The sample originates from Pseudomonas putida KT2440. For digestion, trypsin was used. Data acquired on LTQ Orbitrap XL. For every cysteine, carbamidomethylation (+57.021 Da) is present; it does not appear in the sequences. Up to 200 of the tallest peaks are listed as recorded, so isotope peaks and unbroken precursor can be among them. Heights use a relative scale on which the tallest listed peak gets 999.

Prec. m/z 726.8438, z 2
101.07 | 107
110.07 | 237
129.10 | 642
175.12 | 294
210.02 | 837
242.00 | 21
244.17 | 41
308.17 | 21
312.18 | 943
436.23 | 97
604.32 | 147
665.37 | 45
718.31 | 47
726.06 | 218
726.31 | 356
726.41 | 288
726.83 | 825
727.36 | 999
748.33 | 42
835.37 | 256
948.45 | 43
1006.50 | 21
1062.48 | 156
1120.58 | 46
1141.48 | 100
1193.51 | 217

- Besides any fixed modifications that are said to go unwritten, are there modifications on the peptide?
  No modification to report.

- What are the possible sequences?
  1. KMMNLSSSFDHR, probability 0.90

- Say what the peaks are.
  {"175.12": "y(1)", "312.18": "y(2)", "748.33": "y(6)", "835.37": "y(7)", "948.45": "y(8)", "1062.48": "y(9)", "1141.48": "b(10)", "726.83": "precursor++", "110.07": "immonium H"}

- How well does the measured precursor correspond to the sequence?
  A theoretical m/z of 726.8398 puts the error at +5.6 ppm.

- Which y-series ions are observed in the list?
  y1, y2, y6, y7, y8 and y9.

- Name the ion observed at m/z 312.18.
  The signal at m/z 312.18 is annotated y(2): the last 2 residues (HR), charge 1+.